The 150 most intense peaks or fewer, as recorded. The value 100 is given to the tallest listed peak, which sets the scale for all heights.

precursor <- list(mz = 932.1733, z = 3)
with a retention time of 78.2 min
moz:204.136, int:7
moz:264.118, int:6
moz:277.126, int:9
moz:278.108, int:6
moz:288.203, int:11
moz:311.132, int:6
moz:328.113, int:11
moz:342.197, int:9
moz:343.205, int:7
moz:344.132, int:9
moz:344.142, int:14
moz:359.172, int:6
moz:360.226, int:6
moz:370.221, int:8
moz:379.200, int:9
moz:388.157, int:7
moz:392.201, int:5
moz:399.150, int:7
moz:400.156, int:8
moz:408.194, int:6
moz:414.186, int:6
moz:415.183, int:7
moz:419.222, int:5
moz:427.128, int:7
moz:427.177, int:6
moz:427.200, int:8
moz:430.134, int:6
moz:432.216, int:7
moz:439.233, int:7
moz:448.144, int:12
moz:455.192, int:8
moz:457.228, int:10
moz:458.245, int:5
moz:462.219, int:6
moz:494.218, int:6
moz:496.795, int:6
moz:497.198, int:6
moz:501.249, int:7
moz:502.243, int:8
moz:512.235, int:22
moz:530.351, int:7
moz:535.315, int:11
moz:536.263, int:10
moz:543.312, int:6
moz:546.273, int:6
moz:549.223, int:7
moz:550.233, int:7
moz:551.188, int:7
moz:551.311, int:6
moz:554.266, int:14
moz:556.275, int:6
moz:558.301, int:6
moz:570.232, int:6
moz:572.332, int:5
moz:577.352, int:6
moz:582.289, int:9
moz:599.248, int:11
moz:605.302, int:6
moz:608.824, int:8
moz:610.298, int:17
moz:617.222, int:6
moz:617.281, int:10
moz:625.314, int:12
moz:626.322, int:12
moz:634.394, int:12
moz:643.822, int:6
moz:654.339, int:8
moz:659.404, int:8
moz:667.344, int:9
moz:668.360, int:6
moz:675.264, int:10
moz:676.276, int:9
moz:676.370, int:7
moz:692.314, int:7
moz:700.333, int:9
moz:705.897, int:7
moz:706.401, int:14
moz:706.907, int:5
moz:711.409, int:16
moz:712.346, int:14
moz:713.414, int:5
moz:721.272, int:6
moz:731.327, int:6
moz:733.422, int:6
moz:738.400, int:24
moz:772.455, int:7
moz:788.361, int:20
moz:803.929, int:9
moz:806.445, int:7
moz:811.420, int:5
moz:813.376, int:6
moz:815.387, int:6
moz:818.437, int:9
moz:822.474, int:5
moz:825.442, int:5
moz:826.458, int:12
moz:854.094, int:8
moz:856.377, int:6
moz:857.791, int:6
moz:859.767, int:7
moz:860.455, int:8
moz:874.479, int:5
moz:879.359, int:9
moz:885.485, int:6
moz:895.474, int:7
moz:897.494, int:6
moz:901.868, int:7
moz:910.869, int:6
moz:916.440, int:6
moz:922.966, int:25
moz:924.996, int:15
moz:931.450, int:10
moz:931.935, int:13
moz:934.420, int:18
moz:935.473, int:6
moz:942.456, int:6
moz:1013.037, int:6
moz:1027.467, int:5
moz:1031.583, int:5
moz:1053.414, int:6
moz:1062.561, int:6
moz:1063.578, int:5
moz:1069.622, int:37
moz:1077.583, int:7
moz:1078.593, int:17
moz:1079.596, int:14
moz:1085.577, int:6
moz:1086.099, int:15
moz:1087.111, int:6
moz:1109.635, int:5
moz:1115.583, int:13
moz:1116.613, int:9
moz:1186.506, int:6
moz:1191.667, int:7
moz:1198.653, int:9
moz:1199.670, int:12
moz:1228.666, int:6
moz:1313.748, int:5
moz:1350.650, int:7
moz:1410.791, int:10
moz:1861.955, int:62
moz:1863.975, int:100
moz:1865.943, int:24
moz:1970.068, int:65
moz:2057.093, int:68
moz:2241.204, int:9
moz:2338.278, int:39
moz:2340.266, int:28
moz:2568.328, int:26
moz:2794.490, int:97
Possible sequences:
  LIDDPALSPEYAVPVEIVNDKLDIR (prob. 90%)
Modified residues: none
Mass error: +6.5 ppm
Matched intensity: 27%
Bond coverage: 11 of 24
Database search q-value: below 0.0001
Source protein: sucrose-phosphate synthase (Fjoh_3967, A5FCT9)
Residues: 61-85
Species: Flavobacterium johnsoniae
Measured neutral mass: 2793.498 Da
Stretches of unproven order: P9-V13, V15-E16, I17-D23, I24-R25
Ions assigned: y2 +IR (288.203) | y9++ (543.312) | y11 +VE (1313.748) | y12 +P (1410.791) | y12++ (705.897) | y17 (1970.068) | y18 +S (2057.093) | y19++ +L (1085.577) | y20 +A (2241.204) | y21 +P (2338.278) | y22+++ +D (818.437) | y23 +D (2568.328) | b3 +LID (342.197) | b4 +D (457.228) | b6 +PA (625.314) | b7 +L (738.400) | b8 +S (825.442) | b5-H2O (536.263) | prec (2794.490) | DDP internal (328.113) | IDD internal (344.142) | DDPA internal (399.150)

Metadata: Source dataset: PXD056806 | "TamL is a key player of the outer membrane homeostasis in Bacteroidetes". Sampled organism(s): Flavobacterium johnsoniae. Recorded for this sample: medium: CYE medium. The digesting enzyme was trypsin. MS/MS acquired on timsTOF Pro.